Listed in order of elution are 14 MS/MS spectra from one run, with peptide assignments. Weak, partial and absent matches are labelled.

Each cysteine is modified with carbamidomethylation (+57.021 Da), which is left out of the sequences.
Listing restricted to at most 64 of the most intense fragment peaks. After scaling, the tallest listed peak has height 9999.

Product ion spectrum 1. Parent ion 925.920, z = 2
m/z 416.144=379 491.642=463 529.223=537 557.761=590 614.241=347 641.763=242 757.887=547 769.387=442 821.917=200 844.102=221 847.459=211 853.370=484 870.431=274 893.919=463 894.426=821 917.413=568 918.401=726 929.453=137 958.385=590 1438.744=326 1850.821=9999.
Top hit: EGNDLYHEM(ox)IESGVNK
Probability correct: 60%
Also possible: anything else (confidence 40%)
Peak labels: 416.144 = b4, 529.223 = b5, 958.385 = b8, 893.919 = p-CH4SO++, 917.413 = p-NH3++, 1850.821 = p, 894.426 = p-CH4SO++ 13C

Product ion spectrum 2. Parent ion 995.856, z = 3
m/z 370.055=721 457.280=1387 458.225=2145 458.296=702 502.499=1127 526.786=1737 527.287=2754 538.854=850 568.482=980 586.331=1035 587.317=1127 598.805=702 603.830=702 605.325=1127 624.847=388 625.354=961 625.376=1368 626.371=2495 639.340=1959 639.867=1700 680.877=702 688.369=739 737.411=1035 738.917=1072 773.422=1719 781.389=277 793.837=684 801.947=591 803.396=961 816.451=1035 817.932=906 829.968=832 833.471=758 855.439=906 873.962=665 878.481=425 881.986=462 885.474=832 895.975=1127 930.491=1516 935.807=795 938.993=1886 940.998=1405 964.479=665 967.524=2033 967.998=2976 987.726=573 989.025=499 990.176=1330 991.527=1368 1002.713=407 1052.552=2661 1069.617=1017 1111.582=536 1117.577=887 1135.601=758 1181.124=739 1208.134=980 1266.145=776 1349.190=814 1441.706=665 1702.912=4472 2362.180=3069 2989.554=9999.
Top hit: KEEAKPAAAAPAAAPVASASSGPAMQPAPAAAK
Probability correct: 99%
Also possible: none in contention
Monoisotopic mass: 2984.5390 Da
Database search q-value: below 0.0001
Taxon: Brucella abortus
Peak labels: 457.280 = y5, 625.376 = y7, 1052.552 = y11, 526.786 = y11++, 598.805 = y13++, 1441.706 = y16, 458.225 = b4, 586.331 = b5, 967.524 = b10, 1135.601 = b12, 603.830 = b13++, 639.340 = b14++, 737.411 = b16++, 816.451 = b18++, 1702.912 = b19, 938.993 = b21++, 1349.190 = b30++, 878.481 = b9-H2O, 930.491 = b21-NH3++, 990.176 = p-NH3+++

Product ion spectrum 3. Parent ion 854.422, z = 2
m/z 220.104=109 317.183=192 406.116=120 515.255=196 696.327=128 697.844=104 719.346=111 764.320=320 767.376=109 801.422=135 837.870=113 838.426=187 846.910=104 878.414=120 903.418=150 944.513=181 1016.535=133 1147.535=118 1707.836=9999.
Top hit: KSTPFAAQIAAEDCAK
Probability correct: 60%
Also possible: anything else (confidence 40%)
Peak labels: 764.320 = y7, 1147.535 = y11, 696.327 = y13++, 317.183 = b3, 944.513 = b9, 1707.836 = p

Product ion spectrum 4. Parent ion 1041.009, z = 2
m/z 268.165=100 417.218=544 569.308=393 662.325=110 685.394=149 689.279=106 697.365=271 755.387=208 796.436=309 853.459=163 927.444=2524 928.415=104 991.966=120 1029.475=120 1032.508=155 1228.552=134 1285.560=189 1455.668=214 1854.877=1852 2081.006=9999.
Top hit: VQPGLMAVGEAGCASVHGANR
Probability correct: 90%
Also possible: none in contention
Monoisotopic mass: 2079.9942 Da
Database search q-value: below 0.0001
Taxon: Brucella abortus
Peak labels: 417.218 = y4, 1228.552 = y12, 1285.560 = y13, 1455.668 = y15, 927.444 = y19++, 697.365 = b7, 796.436 = b8, 853.459 = b9, 2081.006 = p, 268.165 = PGL internal, 569.308 = PGLMAV internal

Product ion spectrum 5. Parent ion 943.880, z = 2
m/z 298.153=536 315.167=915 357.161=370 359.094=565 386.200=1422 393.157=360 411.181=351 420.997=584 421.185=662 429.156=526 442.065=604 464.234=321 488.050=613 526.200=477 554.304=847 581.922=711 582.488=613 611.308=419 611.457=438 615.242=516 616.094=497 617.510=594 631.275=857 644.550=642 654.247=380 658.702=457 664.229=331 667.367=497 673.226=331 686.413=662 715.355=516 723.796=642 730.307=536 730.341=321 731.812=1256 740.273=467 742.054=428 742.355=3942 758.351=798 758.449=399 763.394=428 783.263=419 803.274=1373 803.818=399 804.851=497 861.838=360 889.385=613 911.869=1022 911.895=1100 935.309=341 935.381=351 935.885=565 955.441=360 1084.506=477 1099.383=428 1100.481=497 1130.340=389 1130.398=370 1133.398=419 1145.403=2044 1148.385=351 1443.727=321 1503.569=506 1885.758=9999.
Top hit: KDAAPAGMPGGM(ox)GGMGGM(ox)DF
Probability correct: 55%
Also possible: KDAAPAGMPGGM(ox)GGM(ox)GGMDF (confidence 30%); KDAAPAGMPGGMGGM(ox)GGM(ox)DF (confidence 5%)
Localization is not certain.
Taxon: Brucella abortus
Peak labels for the first candidate: 673.226 = y6, 1145.403 = y12, 315.167 = b3, 386.200 = b4, 554.304 = b6, 611.308 = b7, 742.355 = b8, 1100.481 = b12, 730.307 = b17++, 803.818 = b18++, 935.381 = p-NH3++, 935.885 = p-NH3++ 13C

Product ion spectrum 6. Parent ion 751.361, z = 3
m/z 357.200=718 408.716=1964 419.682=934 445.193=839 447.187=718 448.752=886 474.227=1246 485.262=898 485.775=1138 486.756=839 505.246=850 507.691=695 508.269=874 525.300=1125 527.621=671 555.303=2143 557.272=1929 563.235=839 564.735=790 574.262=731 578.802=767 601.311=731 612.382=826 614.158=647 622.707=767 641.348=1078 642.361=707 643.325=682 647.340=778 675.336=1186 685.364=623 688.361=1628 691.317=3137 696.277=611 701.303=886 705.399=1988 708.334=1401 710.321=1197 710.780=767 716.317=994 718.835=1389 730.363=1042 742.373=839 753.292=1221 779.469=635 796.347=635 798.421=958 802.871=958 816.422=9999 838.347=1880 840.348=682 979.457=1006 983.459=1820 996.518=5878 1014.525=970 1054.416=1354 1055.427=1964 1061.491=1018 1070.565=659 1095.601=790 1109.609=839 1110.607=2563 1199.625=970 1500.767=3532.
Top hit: IPSAVGYQPTLATDM(ox)GAMQER
Probability correct: 90%
Also possible: none in contention
Monoisotopic mass: 2251.0613 Da
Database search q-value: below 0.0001
Taxon: Brucella abortus
Peak labels: 691.317 = y6, 838.347 = y7, 419.682 = y7++, 1054.416 = y9, 563.235 = y10++, 718.835 = y13++, 525.300 = b6, 688.361 = b7, 816.422 = b8, 1014.525 = b10, 710.321 = y13-NH3++, 1061.491 = y20-NH3++, 798.421 = b8-H2O, 996.518 = b10-H2O, 1109.609 = b11-H2O

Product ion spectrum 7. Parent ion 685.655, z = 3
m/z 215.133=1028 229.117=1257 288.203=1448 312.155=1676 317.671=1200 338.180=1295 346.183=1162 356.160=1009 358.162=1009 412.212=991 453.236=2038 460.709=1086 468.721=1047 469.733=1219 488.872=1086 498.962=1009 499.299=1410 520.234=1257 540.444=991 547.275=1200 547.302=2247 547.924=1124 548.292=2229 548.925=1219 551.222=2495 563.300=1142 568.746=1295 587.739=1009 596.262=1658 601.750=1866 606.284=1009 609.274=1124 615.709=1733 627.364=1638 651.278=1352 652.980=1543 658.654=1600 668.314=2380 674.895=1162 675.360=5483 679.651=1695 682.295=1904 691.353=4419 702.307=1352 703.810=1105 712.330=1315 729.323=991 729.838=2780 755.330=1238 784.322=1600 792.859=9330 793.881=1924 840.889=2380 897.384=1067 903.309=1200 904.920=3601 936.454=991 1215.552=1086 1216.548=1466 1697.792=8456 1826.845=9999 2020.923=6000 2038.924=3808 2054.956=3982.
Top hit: EVELEDKFENM(ox)GAQMLR
Probability correct: 60%
Also possible: EVELEDKFENMGAQM(ox)LR (confidence 30%)
Localization is not certain.
Taxon: Brucella abortus
Peak labels for the first candidate: 288.203 = y2, 547.302 = y4, 675.360 = y6, 338.180 = y6++, 936.454 = y8, 468.721 = y8++, 792.859 = y13++, 1697.792 = y14, 1826.845 = y15, 229.117 = b2, 358.162 = b3, 840.889 = y14-NH3++, 904.920 = y15-H2O++, 453.236 = b4-H2O, 1215.552 = b10-H2O, 1216.548 = b10-NH3, 682.295 = b11-NH3++, 679.651 = p-H2O+++, 2054.956 = p

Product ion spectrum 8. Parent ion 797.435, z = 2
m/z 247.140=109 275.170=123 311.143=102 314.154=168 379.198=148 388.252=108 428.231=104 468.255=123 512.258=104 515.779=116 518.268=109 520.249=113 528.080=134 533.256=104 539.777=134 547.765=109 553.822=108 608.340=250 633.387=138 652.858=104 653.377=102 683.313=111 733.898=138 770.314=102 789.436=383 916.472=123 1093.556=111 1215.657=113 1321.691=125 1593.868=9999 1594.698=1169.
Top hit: KYSPSQISAMILQK
Probability correct: 90%
Also possible: none in contention
Monoisotopic mass: 1592.8596 Da
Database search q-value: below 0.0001
Taxon: Brucella abortus
Peak labels: 275.170 = y2, 388.252 = y3, 1215.657 = y11, 608.340 = y11++, 379.198 = b3, 1093.556 = b10, 1593.868 = p

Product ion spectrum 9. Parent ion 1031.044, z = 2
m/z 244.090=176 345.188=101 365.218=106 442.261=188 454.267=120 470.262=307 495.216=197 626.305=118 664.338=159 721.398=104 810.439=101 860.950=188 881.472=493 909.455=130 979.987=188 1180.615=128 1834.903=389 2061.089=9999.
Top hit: IINEPTAAALAYGLDKSEGK
Probability correct: 90%
Also possible: none in contention
Monoisotopic mass: 2060.0790 Da
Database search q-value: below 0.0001
Taxon: Brucella abortus
Peak labels: 1180.615 = y11, 860.950 = y17++, 1834.903 = y18, 470.262 = b4, 810.439 = b8, 881.472 = b9, 909.455 = y18-NH3++, 721.398 = b7-H2O, 2061.089 = p

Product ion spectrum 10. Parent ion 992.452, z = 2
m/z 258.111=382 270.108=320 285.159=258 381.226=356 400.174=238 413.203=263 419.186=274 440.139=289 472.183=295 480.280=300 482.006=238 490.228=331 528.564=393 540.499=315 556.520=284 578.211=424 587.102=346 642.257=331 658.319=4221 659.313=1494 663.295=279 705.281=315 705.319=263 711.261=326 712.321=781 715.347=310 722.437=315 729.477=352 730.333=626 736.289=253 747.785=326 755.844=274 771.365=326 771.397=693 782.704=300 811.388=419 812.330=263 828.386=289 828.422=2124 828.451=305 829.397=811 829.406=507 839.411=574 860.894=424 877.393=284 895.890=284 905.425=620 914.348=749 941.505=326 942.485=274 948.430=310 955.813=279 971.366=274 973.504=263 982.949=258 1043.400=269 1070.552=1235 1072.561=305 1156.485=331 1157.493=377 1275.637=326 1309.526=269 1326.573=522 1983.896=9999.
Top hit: SGYTGEDGFEIGLPADEAR
Probability correct: 90%
Also possible: none in contention
Monoisotopic mass: 1982.8858 Da
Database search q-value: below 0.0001
Taxon: Brucella abortus
Peak labels: 490.228 = y4, 658.319 = y6, 771.397 = y7, 828.422 = y8, 941.505 = y9, 1070.552 = y10, 914.348 = b9, 1043.400 = b10, 1156.485 = b11, 1326.573 = b13, 811.388 = y8-NH3, 1983.896 = p, 1157.493 = b11 13C

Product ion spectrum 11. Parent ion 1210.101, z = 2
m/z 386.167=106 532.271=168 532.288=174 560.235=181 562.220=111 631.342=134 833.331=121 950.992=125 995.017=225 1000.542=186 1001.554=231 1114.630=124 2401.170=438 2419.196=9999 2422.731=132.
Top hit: TNDTAGDGTTTATVLGQAIVQEGAK
Probability correct: 60%
Also possible: anything else (confidence 40%)
Peak labels: 532.271 = y5, 631.342 = y6, 1000.542 = y10, 560.235 = b6, 833.331 = b9, 2419.196 = p

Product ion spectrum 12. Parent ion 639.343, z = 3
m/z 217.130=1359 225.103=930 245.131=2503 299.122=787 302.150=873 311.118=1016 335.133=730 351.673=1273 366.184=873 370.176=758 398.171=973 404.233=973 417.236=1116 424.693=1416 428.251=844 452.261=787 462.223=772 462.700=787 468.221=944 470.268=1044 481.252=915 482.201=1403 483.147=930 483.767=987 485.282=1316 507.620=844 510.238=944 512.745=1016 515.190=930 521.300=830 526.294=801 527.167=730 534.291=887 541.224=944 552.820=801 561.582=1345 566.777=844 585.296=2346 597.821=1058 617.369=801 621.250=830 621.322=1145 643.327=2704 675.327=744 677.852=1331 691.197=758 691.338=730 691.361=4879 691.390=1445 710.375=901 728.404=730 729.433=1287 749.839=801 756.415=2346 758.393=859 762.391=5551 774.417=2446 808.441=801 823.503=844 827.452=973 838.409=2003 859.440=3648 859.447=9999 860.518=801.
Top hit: IMVGQGGILSTPAASNMIR
Probability correct: 90%
Also possible: none in contention
Monoisotopic mass: 1915.0019 Da
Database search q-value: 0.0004
Taxon: Brucella abortus
Peak labels: 691.361 = y6, 762.391 = y7, 859.447 = y8, 758.393 = y15++, 245.131 = b2, 643.327 = b7, 756.415 = b8, 302.150 = y5-NH3++, 827.452 = y17-H2O++

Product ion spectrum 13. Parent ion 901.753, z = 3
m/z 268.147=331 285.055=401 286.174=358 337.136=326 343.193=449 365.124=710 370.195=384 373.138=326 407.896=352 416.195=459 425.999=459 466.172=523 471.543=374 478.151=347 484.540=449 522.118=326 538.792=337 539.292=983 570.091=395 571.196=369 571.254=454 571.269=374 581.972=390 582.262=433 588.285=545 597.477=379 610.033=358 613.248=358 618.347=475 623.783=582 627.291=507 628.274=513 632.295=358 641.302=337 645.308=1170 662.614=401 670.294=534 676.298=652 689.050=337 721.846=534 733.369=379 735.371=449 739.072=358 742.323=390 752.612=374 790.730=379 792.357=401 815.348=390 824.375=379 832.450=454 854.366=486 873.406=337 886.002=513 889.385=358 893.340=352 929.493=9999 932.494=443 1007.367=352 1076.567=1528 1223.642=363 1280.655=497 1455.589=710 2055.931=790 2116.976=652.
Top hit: ATIGNMGPEYGATCGFFPVDQETLK
Probability correct: 90%
Also possible: none in contention
Monoisotopic mass: 2702.2356 Da
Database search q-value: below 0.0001
Taxon: Brucella abortus
Peak labels: 618.347 = y5, 733.369 = y6, 832.450 = y7, 929.493 = y8, 1076.567 = y9, 538.792 = y9++, 1223.642 = y10, 1280.655 = y11, 286.174 = b3, 343.193 = b4, 588.285 = b6, 645.308 = b7, 571.254 = b6-NH3, 627.291 = b7-H2O, 628.274 = b7-NH3, 854.366 = b9-NH3, 373.138 = DQE internal, 416.195 = IGNM internal

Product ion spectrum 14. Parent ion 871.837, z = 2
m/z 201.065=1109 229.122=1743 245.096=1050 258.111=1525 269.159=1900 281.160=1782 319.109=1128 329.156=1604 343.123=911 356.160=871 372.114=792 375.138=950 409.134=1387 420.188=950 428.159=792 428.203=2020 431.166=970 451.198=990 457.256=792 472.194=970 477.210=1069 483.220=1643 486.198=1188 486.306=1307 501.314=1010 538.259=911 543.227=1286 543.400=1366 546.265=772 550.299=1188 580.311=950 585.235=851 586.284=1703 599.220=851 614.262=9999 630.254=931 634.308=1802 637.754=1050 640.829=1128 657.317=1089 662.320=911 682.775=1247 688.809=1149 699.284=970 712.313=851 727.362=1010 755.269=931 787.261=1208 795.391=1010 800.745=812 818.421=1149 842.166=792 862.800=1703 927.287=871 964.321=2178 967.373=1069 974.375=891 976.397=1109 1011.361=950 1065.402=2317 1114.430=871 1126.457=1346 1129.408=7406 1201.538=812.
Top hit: DAAPAGMPGGM(ox)GGMGGMDF
Probability correct: 25%
Also possible: DAAPAGMPGGMGGM(ox)GGMDF (confidence 25%); DAAPAGMPGGMGGMGGM(ox)DF (confidence 10%); anything else (confidence 40%)
Localization is not certain.
Peak labels for the first candidate: 1129.408 = y12, 258.111 = b3, 483.220 = b6, 614.262 = b7, 319.109 = GGM(ox)G internal

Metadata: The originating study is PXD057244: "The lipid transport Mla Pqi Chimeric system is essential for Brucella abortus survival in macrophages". Sample from Brucella abortus. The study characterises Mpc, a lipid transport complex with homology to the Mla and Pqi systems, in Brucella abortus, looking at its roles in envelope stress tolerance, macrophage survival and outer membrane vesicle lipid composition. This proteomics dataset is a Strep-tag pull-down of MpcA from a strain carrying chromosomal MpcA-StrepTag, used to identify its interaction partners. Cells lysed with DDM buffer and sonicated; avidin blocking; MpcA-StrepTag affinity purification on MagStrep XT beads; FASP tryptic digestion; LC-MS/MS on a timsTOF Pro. Sample conditions: material: cell lysate; extract: Strep-tag affinity pull-down of MpcA (MagStrep XT beads). The proteins had been digested by trypsin. MS/MS acquired on timsTOF Pro.